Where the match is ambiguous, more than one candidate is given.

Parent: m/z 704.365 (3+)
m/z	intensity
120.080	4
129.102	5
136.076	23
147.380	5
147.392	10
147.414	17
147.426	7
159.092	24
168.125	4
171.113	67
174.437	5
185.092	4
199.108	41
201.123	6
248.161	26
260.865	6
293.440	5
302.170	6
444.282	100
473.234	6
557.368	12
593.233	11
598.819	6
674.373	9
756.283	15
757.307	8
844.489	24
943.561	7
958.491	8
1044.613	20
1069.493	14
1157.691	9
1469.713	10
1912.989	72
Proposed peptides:
* PTPDENHYLTVTWLPVTK	strong, 90%
Formula: C98H147N23O29
Theoretical neutral mass: 2110.0735 Da
Share of listed intensity explained: 76%
Backbone bonds with an ion: 8 of 17
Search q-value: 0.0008
Termini: one end was not made by the enzyme
Fragment ions: y_4+ (444.282), y_16+ (1912.989), a_2+ (171.113), b_2+ (199.108), y_2+ (248.161), y_7+ (844.489), Imm-W (159.092), Imm-Y (136.076), y_9+ (1044.613), y_5+ (557.368), PDENH internal (593.233), y_10+ (1157.691), y_8+ (943.561), TV internal (201.123), TVT internal (302.170), y_1-H2O+ (129.102)

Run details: The study covers Spodoptera frugiperda and Trichoplusia ni. Experimental condition: strain: High Five; material: cells; extract: tryptic peptides, high pH reversed-phase prefractionated; method: MaxQuant Andromeda peak list, HCD FTMS. Proteolysis: trypsin. Charge deconvolution was applied to those fragments whose charge was readable.